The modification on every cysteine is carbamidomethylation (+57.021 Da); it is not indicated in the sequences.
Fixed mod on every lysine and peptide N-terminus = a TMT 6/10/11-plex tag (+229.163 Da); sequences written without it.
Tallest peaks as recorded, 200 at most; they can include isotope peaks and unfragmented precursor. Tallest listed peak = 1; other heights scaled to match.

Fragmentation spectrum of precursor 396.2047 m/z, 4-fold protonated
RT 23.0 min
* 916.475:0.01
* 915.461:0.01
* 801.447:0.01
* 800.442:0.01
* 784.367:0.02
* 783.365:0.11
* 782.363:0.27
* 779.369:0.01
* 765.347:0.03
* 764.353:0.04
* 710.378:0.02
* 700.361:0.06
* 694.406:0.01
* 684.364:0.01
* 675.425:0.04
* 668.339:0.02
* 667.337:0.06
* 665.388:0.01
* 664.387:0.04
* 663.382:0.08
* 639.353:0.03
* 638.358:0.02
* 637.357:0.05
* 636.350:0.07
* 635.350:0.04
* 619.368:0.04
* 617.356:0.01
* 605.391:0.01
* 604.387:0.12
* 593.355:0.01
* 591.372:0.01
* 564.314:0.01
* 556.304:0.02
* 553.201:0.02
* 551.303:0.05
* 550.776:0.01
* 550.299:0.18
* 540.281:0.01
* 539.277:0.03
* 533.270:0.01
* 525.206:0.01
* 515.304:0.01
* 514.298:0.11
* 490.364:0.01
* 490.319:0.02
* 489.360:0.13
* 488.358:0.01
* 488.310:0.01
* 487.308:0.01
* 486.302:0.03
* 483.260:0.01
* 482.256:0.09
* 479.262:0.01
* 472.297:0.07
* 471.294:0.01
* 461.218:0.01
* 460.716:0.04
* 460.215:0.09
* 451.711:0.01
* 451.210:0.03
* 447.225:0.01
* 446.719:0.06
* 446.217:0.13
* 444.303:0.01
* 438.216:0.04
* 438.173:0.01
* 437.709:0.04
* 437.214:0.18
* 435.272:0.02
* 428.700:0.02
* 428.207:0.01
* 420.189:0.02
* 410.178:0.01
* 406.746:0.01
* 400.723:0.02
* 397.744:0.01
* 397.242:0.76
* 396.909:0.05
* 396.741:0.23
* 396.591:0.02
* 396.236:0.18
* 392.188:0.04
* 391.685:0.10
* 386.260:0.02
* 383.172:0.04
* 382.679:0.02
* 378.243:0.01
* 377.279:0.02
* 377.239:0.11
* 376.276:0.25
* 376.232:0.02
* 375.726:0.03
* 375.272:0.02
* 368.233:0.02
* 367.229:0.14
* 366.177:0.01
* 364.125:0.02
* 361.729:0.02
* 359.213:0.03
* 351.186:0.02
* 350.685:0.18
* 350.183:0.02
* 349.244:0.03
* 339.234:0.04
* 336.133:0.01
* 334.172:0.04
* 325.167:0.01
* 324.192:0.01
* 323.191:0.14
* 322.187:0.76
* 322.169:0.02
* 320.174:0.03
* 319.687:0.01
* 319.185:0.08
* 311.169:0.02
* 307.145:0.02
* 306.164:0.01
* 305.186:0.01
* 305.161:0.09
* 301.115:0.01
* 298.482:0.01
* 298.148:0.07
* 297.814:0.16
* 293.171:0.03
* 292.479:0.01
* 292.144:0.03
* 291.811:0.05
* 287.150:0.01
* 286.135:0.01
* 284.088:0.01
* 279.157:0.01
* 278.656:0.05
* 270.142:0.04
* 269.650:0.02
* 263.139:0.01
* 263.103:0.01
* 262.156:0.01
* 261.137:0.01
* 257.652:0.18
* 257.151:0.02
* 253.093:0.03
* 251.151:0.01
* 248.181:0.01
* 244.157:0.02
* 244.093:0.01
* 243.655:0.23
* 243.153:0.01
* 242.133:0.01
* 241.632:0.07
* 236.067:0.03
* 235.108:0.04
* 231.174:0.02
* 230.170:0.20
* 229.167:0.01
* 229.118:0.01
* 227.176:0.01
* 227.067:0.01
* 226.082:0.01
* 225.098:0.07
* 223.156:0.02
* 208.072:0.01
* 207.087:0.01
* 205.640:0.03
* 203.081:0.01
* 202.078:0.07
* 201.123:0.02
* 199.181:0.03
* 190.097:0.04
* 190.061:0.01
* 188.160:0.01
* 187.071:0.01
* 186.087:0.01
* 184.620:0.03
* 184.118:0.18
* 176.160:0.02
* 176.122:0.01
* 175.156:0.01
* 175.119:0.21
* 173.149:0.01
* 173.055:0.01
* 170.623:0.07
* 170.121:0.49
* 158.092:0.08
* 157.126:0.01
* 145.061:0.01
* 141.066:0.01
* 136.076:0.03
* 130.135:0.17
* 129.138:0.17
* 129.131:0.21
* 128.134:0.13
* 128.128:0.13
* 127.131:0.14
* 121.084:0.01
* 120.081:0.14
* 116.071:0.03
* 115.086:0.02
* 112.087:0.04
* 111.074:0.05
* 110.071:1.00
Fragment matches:
* 110.071 = imm(H)
* 322.187 = y2
* 782.363 = b5
* 129.131 = reporter
* 175.119 = y1
* 230.170 = whole tag
* 437.214 = y3
* 550.299 = y4
* 184.118 = b1++
* 129.138 = reporter
* 130.135 = reporter
* 120.081 = imm(F)
* 323.191 = y2 M+1
* 367.229 = b1
* 127.131 = reporter
* 128.134 = reporter
* 128.128 = reporter
* 783.365 = b5 M+1
* 391.685 = b5++
* 460.215 = b6++
* 482.256 = b2
* 305.161 = y2-NH3
* 663.382 = y5
* 158.092 = y1-NH3
* 241.632 = b2++
* 225.098 = internal DH-CO
* 667.337 = b4
* 551.303 = y4 M+1
* 111.074 = imm(H) M+1
* 438.216 = y3 M+1
* 460.716 = b6++ M+1
* 392.188 = b5++ M+1
* 270.142 = b3++
* 664.387 = y5 M+1
* 383.172 = b5-NH3++
* 339.234 = a1
* 235.108 = internal N(deam)F-CO
* 112.087 = imm(R-NH3)
* 334.172 = b4++
* 764.353 = b5-H2O
* 539.277 = b3
* 253.093 = internal DH
* 451.210 = b6-H2O++
* 184.620 = b1++ M+1
* 199.181 = internal LL-CO
* 382.679 = b5-H2O++
* 201.123 = internal LN(deam)-CO
* 368.233 = b1 M+1
* 784.367 = b5 M+2
* 307.145 = b6+++
* 420.189 = y3-NH3
* 668.339 = b4 M+1
* 400.723 = y6++
* 231.174 = whole tag M+1
* 223.156 = internal HL-CO
* 242.133 = b2++ M+1
* 301.115 = internal N(deam)GQ
* 263.103 = internal N(deam)F
* 800.442 = y6
* 451.711 = b6-H2O++ M+1
* 483.260 = b2 M+1
* 145.061 = internal N(deam)G-CO
* 479.262 = internal DHLL
* 325.167 = b4-H2O++
* 550.776 = y9++
* 438.173 = internal GQDH
* 915.461 = y7
* 121.084 = imm(F) M+1
* 461.218 = b6++ M+2
* 801.447 = y6 M+1
* 186.087 = internal GQ
* 229.118 = internal LN(deam)
* 366.177 = internal DHL
* 306.164 = y2-NH3 M+1
* 251.151 = internal HL
* 540.281 = b3 M+1
* 261.137 = b3-H2O++
* 173.055 = internal N(deam)G
* 227.176 = internal LL
* 244.093 = internal QD
* 176.122 = y1 M+1
* 324.192 = y2 M+2
* 533.270 = y4-NH3
* 665.388 = y5 M+2
Proposed peptide: HN(deam)GQDHLLN(deam)FR
Reliability: 0.99
Modified residues: deamidation on N2 and deamidation on N9; Elemental formula: C66[13C]4H105N20[15N]O21; Share of listed intensity explained: 54%; Backbone bonds with an ion: 10 of 10; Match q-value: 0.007; Observed mass: 1580.790 Da; Residues the ladder does not order: none

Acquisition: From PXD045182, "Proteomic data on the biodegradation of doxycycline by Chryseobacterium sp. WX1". The sample was prepared from Chryseobacterium sp. P567. Experimental condition: strain: WX1; material: cells; time: 24 h; medium: doxycycline degradation medium. Proteins were cut into peptides with trypsin. Spectra were acquired by HCD fragmentation; the instrument was Orbitrap Exploris 480.